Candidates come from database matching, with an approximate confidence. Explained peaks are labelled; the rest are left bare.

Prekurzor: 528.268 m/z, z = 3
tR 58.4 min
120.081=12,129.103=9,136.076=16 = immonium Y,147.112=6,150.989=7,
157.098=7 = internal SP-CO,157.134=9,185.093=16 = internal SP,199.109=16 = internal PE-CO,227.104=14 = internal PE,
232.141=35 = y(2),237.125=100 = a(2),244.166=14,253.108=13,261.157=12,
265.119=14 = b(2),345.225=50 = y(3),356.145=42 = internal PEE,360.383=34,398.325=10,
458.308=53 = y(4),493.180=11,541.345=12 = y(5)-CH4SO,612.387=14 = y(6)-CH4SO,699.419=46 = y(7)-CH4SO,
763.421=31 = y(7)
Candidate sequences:
#1 TYSPEEISAM(+15.99)ILGR - 90%
Intensity explained: 77%; Backbone bonds with an ion: 5 of 13; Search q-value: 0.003; Taxon: Dictyostelium discoideum; Precursor neutral mass: 1581.782 Da; Residues whose order the peaks leave open: T1-Y2, S3-I7, S8-M10, G13-R14

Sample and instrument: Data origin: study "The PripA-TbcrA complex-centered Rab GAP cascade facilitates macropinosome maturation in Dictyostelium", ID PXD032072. Derived from Dictyostelium discoideum. Enzymatic digestion was performed using trypsin. The instrument was Q Exactive, and the fragmentation method was HCD.